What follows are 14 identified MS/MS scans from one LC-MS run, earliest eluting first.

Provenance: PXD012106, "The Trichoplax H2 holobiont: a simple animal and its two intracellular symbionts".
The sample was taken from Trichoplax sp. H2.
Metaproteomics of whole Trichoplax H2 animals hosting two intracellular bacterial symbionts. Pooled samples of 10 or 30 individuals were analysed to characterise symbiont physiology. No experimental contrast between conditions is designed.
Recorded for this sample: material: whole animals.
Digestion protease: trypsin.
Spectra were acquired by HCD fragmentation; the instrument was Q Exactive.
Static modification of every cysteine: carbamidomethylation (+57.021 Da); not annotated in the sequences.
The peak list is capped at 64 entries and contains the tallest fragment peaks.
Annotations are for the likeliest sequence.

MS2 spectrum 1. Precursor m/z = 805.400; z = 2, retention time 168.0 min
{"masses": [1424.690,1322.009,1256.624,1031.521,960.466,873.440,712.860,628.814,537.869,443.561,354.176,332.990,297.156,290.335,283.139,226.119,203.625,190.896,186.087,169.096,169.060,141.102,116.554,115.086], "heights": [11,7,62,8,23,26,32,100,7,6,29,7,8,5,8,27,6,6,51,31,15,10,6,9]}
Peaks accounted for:
y8: 873.440
y9 +S: 960.466
y12 +PQA: 1256.624
y12^2+: 628.814
y14^2+ +PA: 712.860
b2 +GQ: 186.087
b3 +P: 283.139
b4 +A: 354.176
b2-NH3: 169.060
internal-PA-CO: 141.102
internal-PA: 169.096
internal-QP: 226.119
internal-QPA: 297.156
Suggested sequence: GQPAPQASPSNVNTNK [good, 90%]
Source protein: RRM domain-containing protein (TRIADDRAFT_54175, B3RRB5)
Measured neutral mass: 1608.785 Da

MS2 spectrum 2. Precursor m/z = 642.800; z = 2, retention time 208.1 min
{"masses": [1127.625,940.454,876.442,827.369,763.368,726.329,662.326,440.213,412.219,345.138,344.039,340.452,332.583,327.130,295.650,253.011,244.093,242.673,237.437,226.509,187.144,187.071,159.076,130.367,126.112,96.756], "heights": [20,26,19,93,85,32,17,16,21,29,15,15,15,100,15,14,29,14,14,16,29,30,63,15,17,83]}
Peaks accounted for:
y6: 726.329
y7 +T: 827.369
y8 +I: 940.454
b2 +DA: 187.071
b3 +G: 244.093
b4 +T: 345.138
y6-CH4SO: 662.326
b4-H2O: 327.130
b5-H2O: 440.213
a2: 159.076
Suggested sequence: DAGTITGM(+15.99)TVM(+15.99)R [good, 90%]
Source protein: Endoplasmic reticulum chaperone BIP (TRIADDRAFT_63625, B3RNC0)
Measured neutral mass: 1283.585 Da

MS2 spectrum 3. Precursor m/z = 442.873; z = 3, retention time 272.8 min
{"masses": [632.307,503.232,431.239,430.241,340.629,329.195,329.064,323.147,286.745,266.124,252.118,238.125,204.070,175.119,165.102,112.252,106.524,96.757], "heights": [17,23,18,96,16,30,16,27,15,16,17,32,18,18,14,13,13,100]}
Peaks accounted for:
y1 +R: 175.119
y3 +GP: 329.195
y3^2+: 165.102
y4 +T: 430.241
y6 +SD: 632.307
b2 +HQ: 266.124
b3 +G: 323.147
b5-H2O: 503.232
b5-H2O^2+: 252.118
Suggested sequence: HQGPTSSSDTGPR [firm, 99%]
Source protein: MAM domain-containing protein (TRIADDRAFT_64188, B3S5U0)
Measured neutral mass: 1325.597 Da

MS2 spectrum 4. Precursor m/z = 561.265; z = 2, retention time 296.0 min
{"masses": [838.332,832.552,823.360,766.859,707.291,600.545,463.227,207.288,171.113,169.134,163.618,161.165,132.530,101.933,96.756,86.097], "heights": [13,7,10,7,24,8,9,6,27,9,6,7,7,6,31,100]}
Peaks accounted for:
y4: 463.227
y6 +ED: 707.291
y7 +M: 838.332
b2 +LG: 171.113
imm. L/I: 86.097
Suggested sequence: LGIMEDSSNR [good, 90%]
Source protein: Heat shock protein 90 (TRIADDRAFT_34310, B3SE50)
Measured neutral mass: 1120.515 Da

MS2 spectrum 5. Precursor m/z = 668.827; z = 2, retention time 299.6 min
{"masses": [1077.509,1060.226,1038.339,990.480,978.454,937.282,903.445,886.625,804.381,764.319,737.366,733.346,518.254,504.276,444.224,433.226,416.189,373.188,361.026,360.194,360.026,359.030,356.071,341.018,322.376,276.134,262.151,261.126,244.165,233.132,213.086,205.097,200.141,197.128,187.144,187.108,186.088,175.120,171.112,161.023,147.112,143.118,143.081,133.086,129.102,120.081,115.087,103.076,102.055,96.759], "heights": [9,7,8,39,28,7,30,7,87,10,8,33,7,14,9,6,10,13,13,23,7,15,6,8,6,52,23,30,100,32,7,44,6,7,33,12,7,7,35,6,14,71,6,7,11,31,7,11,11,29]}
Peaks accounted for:
y1 +R: 175.120
y2 +S: 262.151
y4 +LE: 504.276
y7 +GGD: 733.346
y8 +A: 804.381
y9 +V: 903.445
y10 +S: 990.480
b2 +FG: 205.097
b3 +A: 276.134
y3-H2O: 373.188
b5-H2O: 416.189
internal-AGG: 186.088
imm. E: 102.055
imm. F: 120.081
Suggested sequence: FGAASVAGGDLESR [firm, 99%]
Source protein: SAP domain-containing protein (TRIADDRAFT_54088, B3RR28)
Measured neutral mass: 1335.639 Da

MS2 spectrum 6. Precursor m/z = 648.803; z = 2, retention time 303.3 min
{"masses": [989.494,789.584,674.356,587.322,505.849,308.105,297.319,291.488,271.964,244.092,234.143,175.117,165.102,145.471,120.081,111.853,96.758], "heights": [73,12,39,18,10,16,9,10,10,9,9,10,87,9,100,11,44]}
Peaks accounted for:
y1 +R: 175.117
y5: 587.322
y6 +S: 674.356
y9 +SDL: 989.494
b2 +FC: 308.105
imm. F: 120.081
Suggested sequence: FCSDLSANLNR [good, 90%]
Source protein: Protein transport protein Sec24C (TRIADDRAFT_29202, B3S4Q3)
Measured neutral mass: 1295.591 Da

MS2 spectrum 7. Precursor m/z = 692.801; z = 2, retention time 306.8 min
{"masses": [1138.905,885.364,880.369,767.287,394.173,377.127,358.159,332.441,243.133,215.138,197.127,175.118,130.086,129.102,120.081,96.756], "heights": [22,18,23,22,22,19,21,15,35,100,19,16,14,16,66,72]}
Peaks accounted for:
y3 +SCK: 394.173
y6 +DEE: 767.287
y7 +I: 880.369
b2 +IE: 243.133
b3 +D: 358.159
y1-H2O: 129.102
y1-NH3: 130.086
a2: 215.138
imm. F: 120.081
Suggested sequence: IEDFIDEESCK [firm, 99%]
Source protein: K Homology domain-containing protein (TRIADDRAFT_64399, B3SCJ7)
Measured neutral mass: 1383.587 Da

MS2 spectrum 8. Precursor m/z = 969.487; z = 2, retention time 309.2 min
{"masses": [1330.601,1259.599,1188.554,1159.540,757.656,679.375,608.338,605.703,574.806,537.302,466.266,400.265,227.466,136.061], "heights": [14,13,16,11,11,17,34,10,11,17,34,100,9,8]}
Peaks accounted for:
y3 +PRK: 400.265
y12: 1188.554
y13 +A: 1259.599
b5: 466.266
b6 +A: 537.302
b7 +A: 608.338
b8 +A: 679.375
Suggested sequence: (-17.03)-QALLGAAAAGGNVGDSSDPRK [good, 90%]
Source protein: Rho GDP-dissociation inhibitor 3 (TRIADDRAFT_63598, B3RMN3)
Measured neutral mass: 1936.959 Da

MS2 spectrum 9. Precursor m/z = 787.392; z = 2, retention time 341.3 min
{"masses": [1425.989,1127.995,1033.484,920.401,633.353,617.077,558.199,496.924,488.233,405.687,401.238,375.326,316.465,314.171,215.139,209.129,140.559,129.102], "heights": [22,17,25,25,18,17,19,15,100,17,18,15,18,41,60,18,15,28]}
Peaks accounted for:
y4: 488.233
y8: 920.401
y9 +L: 1033.484
b3 +ELA: 314.171
y1-H2O: 129.102
a2: 215.139
Suggested sequence: ELAVQLGM(+15.99)LDPDEK [good, 90%]
Source protein: Thioredoxin domain-containing protein (TRIADDRAFT_49888, B3RP43)
Measured neutral mass: 1572.769 Da

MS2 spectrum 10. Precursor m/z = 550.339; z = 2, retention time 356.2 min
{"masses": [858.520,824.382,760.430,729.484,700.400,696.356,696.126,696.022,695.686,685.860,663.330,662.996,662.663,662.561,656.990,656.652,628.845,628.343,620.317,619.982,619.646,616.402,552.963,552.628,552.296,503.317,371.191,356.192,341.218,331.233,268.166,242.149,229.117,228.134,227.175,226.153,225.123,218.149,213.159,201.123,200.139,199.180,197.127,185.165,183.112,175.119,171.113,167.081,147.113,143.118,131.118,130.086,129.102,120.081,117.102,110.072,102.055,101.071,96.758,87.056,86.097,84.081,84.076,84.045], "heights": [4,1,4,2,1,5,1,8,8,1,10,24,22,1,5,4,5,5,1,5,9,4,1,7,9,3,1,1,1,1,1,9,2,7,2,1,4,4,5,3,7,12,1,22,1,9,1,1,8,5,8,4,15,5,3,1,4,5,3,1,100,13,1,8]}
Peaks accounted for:
y1 +K: 147.113
y2 +A: 218.149
y3 +I: 331.233
y5 +AT: 503.317
y6 +L: 616.402
y7 +L: 729.484
y8 +E: 858.520
b2 +LQ: 242.149
b3 +E: 371.191
y1-H2O: 129.102
y1-NH3: 130.086
y2-H2O: 200.139
y2-NH3: 201.123
b2-NH3: 225.123
imm. E-H2O: 84.045
imm. K-NH3: 84.081
imm. L/I: 86.097
imm. Q: 101.071
imm. E: 102.055
Suggested sequence: LQELLATIAK [firm, 99%]
Source protein: Angiotensin-converting enzyme (TRIADDRAFT_37492, B3RUA8)
Measured neutral mass: 1098.663 Da

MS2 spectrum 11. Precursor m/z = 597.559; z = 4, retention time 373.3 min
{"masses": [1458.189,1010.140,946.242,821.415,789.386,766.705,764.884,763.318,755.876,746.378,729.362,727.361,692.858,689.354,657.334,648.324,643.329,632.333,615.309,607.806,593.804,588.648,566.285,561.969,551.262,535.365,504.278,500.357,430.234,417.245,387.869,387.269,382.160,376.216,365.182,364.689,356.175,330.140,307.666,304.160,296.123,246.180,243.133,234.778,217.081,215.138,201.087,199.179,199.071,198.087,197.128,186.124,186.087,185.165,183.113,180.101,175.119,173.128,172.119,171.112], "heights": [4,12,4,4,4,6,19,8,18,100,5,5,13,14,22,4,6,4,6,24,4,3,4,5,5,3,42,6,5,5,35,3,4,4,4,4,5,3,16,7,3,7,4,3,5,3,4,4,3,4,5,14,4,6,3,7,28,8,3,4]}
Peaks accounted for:
y1 +R: 175.119
y2 +E: 304.160
y3 +L: 417.245
y4 +S: 504.278
y5 +Q: 632.333
y6 +G: 689.354
y7 +G: 746.378
y8^2+ +I: 430.234
b2 +GK: 186.124
b10^2+: 551.262
b11^2+ +L: 607.806
b12^2+ +V: 657.334
b13^2+ +A: 692.858
b15^2+ +SG: 764.884
b16^2+ +I: 821.415
y5-NH3: 615.309
y5-H2O^2+: 307.666
y7-NH3: 729.362
y7-H2O^2+: 364.689
y7-NH3^2+: 365.182
b12-H2O^2+: 648.324
b14-H2O^2+: 727.361
b15-H2O^2+: 755.876
internal-VA: 171.112
internal-GQ: 186.087
internal-EA: 201.087
internal-EL-CO: 215.138
internal-EL: 243.133
internal-GGQS: 330.140
Suggested sequence: GKTEEEARAELVASGIGGQSLER [firm, 99%]
Source protein: Glucose-6-phosphate isomerase (TRIADDRAFT_19465, B3RJ35)
Measured neutral mass: 2386.207 Da

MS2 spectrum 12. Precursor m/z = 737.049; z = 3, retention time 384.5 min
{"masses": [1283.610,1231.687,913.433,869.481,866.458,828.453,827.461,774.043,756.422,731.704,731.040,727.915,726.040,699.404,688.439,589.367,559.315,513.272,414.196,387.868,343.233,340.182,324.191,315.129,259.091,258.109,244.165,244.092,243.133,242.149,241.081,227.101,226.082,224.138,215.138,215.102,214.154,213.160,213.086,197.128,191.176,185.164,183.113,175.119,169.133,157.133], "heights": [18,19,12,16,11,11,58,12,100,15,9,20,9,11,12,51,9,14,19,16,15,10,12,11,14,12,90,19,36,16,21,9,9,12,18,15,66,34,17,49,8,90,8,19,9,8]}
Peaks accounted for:
y2 +PK: 244.165
y3 +V: 343.233
y7: 699.404
y8 +G: 756.422
y9 +A: 827.461
b3 +ALG: 242.149
b12: 1283.610
b3-H2O: 224.138
a2: 157.133
a3: 214.154
prec-H2O^3+: 731.040
internal-GEG-H2O: 226.082
internal-GEG: 244.092
internal-GEA: 258.109
internal-AGGE: 315.129
internal-GLEN: 414.196
Suggested sequence: ALGEGLENQLEEVAGGEAVVPK [good, 90%]
Source protein: Uncharacterized protein (TRIADDRAFT_55968, B3RTL5)
Measured neutral mass: 2208.125 Da

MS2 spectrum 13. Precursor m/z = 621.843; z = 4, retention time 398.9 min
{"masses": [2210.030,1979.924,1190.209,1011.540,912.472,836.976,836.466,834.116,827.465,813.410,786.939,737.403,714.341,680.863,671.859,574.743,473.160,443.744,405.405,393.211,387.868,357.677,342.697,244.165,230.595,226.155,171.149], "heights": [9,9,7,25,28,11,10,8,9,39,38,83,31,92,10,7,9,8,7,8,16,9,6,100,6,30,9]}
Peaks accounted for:
y2 +PK: 244.165
y12^2+: 680.863
y13^2+ +L: 737.403
y14^2+ +V: 786.939
y15^2+ +V: 836.466
b6: 714.341
b6^2+: 357.677
b7 +V: 813.410
b8 +V: 912.472
b9 +V: 1011.540
y2-H2O: 226.155
y12-H2O^2+: 671.859
y15-H2O^2+: 827.465
internal-NEND: 473.160
Suggested sequence: LKNENDVVVLGLFRDLDQATPK [good, 90%]
Source protein: Protein disulfide-isomerase (TRIADDRAFT_52862, B3RMN2)
Measured neutral mass: 2483.343 Da

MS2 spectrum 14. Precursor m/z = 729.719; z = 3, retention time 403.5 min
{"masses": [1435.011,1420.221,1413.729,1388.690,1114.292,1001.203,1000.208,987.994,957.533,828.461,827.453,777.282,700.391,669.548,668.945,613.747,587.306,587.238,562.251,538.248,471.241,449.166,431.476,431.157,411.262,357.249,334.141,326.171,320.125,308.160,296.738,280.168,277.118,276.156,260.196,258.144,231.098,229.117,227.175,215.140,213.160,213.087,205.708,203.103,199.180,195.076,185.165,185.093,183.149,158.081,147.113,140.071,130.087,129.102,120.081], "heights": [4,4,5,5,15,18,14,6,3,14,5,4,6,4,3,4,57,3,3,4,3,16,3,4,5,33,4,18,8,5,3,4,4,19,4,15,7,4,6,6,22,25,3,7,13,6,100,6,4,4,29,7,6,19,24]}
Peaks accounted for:
y1 +K: 147.113
y2 +E: 276.156
y5 +PVD: 587.306
y6 +I: 700.391
y8 +EK: 957.533
y12: 1413.729
y17^2+: 987.994
b2 +VI: 213.160
y1-H2O: 129.102
y1-NH3: 130.087
y2-H2O: 258.144
a2: 185.165
internal-IL-CO: 199.180
internal-IL: 227.175
internal-ID: 229.117
internal-FE: 277.118
internal-DGF: 320.125
internal-GFE: 334.141
internal-DGFE: 449.166
imm. F: 120.081
Suggested sequence: VIDGFEILDDLEKIPVDEK [good, 90%]
Source protein: Peptidyl-prolyl cis-trans isomerase (TRIADDRAFT_21639, B3RNG3)
Measured neutral mass: 2186.135 Da